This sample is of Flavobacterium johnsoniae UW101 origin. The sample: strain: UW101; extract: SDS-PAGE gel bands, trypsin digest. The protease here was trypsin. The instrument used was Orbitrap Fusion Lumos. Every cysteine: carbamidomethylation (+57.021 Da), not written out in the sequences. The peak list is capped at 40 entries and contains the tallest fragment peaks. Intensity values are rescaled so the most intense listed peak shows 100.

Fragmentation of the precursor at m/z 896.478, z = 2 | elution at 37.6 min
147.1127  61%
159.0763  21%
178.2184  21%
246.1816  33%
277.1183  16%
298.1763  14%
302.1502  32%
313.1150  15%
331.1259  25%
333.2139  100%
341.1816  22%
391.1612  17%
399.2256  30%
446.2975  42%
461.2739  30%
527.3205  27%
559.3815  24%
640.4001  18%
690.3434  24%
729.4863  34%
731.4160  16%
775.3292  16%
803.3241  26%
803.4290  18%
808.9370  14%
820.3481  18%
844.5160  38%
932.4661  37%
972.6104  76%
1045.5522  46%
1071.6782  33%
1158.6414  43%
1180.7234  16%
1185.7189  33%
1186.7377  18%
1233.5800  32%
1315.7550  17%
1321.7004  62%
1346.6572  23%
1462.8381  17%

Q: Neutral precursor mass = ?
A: Mass (neutral) 1790.941 Da, computed as (m/z − 1.00728) × 2.

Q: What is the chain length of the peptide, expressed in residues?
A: A total of 17 residues.

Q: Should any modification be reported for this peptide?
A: No, there is none to report.

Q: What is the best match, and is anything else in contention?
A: GTGDFENVKDGLLISVK (99%)

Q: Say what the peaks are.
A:
ion	m/z
y1	147.1127
b2	159.0763
y2	246.1816
int FE	277.1183
b4-H2O	313.1150
b4	331.1259
y3	333.2139
int FEN	391.1612
int DGLL	399.2256
y4	446.2975
y5	559.3815
y7	729.4863
y13++	731.4160
b8-NH3	803.3241
y15-NH3++	808.9370
b8	820.3481
y8	844.5160
y9	972.6104
y10	1071.6782
y11	1185.7189
b12	1233.5800
b13	1346.6572